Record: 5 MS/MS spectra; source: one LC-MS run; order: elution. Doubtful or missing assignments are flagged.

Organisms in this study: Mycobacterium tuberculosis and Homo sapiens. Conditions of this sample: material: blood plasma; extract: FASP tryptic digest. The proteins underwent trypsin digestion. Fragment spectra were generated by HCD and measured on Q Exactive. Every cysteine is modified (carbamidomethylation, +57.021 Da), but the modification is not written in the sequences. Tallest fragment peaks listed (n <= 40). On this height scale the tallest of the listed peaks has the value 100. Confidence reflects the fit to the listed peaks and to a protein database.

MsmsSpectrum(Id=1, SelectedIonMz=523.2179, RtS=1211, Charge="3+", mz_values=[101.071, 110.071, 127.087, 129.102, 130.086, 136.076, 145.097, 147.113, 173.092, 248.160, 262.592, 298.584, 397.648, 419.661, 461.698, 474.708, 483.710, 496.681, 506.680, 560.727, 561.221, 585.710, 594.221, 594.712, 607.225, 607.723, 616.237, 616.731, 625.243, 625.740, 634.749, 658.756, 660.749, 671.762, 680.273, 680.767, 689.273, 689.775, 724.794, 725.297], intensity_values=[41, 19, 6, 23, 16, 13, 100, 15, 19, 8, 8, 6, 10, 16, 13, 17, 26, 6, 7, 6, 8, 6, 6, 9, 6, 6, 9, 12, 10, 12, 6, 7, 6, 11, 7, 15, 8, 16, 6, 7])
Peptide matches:
  TAQEGDHGSHVYTK + a calcium ion in place of two protons (+37.947 Da) (site open) (unlikely)
Ions assigned:
- 147.113: y1
- 248.160: y2
- 173.092: b2
- 660.749: b12++
- 129.102: y1-H2O
- 130.086: y1-NH3
- 560.727: y10-H2O++
- 561.221: y10-NH3++
- 625.243: y11-H2O++
- 625.740: y11-NH3++
- 689.273: y12-H2O++
- 689.775: y12-NH3++
- 724.794: y13-H2O++
- 725.297: y13-NH3++
- 145.097: a2
- 101.071: immonium Q
- 110.071: immonium H
- 136.076: immonium Y

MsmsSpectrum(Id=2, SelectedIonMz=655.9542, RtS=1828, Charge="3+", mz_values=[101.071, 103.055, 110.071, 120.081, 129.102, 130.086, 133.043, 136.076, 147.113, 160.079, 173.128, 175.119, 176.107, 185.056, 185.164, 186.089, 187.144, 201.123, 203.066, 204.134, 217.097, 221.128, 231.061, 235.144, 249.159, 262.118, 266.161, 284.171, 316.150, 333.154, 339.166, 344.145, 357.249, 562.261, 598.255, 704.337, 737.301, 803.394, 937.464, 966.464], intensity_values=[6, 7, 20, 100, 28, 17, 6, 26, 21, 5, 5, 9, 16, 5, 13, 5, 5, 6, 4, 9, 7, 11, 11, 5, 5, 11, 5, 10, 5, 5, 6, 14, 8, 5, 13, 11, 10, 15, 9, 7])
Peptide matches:
  FNAVLTNPQGDYDTSTGK + a calcium ion in place of two protons (+37.947 Da) (site open) (possible)
Ions assigned:
- 147.113: y1
- 204.134: y2
- 262.118: b2
- 333.154: b3
- 129.102: y1-H2O
- 130.086: y1-NH3
- 101.071: immonium Q
- 120.081: immonium F
- 136.076: immonium Y

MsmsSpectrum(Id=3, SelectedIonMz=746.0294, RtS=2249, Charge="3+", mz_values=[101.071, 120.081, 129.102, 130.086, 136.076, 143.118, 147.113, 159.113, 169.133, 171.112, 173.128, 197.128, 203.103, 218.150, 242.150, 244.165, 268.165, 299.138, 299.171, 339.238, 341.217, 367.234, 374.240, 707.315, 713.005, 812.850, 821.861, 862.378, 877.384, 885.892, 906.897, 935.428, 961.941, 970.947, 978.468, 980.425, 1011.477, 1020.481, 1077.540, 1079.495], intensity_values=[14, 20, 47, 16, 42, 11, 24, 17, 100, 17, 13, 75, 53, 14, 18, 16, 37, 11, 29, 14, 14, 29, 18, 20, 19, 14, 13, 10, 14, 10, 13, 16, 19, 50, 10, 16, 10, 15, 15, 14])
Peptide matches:
  VPVAVQGEDTVQSLTQGDGVAK plus a calcium ion in place of two protons (+37.947 Da), site not determined (possible)
Ions assigned:
- 147.113: y1
- 218.150: y2
- 159.113: y3++
- 374.240: y4
- 821.861: y16++
- 885.892: y17++
- 935.428: y18++
- 970.947: y19++
- 1020.481: y20++
- 713.005: y21+++
- 197.128: b2
- 367.234: b4
- 129.102: y1-H2O
- 130.086: y1-NH3
- 877.384: y17-NH3++
- 961.941: y19-H2O++
- 1011.477: y20-H2O++
- 169.133: a2
- 339.238: a4
- 143.118: int. VA-CO
- 171.112: int. VA
- 268.165: int. PVA
- 299.171: int. AVQ
- 101.071: immonium Q

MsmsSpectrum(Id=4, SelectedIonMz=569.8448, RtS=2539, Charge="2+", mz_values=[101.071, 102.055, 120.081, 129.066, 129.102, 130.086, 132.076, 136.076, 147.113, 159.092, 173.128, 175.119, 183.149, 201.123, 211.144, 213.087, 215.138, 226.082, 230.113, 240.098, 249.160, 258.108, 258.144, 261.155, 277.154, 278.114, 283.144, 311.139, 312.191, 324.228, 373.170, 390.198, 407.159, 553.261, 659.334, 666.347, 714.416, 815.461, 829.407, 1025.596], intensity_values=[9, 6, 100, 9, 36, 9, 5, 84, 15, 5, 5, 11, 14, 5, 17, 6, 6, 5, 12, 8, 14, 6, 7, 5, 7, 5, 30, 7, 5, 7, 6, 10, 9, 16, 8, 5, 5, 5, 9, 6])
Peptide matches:
  LTPLKVPGGEK (probable)
Elemental formula: C52H91N13O15 | Order not fixed by the main ion series: K5-P7, G8-E10
Ions assigned:
- 147.113: y1
- 390.198: y4
- 714.416: y7
- 1025.596: y10
- 215.138: b2
- 312.191: b3
- 129.102: y1-H2O
- 130.086: y1-NH3
- 258.144: y2-H2O
- 373.170: y4-NH3
- 102.055: immonium E

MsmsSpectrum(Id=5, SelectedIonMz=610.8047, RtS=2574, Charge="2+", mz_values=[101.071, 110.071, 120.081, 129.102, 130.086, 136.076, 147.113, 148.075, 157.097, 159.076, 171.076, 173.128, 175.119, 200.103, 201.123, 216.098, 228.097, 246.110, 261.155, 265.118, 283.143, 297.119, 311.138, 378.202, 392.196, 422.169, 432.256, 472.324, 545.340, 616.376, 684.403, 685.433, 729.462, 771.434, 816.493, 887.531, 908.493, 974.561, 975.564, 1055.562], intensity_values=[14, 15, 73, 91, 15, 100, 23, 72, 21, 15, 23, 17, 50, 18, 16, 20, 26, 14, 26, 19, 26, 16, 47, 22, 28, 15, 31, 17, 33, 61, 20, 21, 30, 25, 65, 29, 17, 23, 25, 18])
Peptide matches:
  KEAWRQCNK with an M+1 precursor (possible)
Ions assigned:
- 147.113: y1
- 261.155: y2
- 129.102: y1-H2O
- 130.086: y1-NH3
- 101.071: immonium Q